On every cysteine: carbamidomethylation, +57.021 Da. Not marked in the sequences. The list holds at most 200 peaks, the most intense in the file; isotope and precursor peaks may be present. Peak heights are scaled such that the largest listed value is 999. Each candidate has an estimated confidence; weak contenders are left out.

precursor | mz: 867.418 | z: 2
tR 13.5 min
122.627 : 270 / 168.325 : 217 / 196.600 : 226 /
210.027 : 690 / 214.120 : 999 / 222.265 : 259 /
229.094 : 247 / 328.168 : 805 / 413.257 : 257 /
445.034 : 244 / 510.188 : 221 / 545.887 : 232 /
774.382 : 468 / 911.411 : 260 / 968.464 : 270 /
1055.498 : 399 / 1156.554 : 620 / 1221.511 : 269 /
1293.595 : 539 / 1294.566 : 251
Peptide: VNNIHTSGHGGQQEQK
Confidence: probable, 90%
Could also be: none close
PTMs: none
Formula: C70H112N26O26
Share of listed intensity explained: 56%
Bonds covered: 7 of 15
Taxon: Streptococcus pneumoniae
Measured neutral mass: 1732.821 Da
Residues the ladder does not order: V1-N2, G8-H9, G10-K16
Peak identities: 774.38 = y7, 968.46 = y9, 1055.50 = y10, 1156.55 = y11, 1293.60 = y12, 214.12 = b2, 328.17 = b3, 229.09 = int NN

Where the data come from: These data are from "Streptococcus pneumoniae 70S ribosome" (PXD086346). The sample originates from Streptococcus pneumoniae TIGR4. Conditions of this sample: strain: TIGR4; material: purified 70S ribosome; extract: in-gel trypsin digest, three gel slices. Protein digestion was performed with trypsin. Instrument: Q Exactive HF.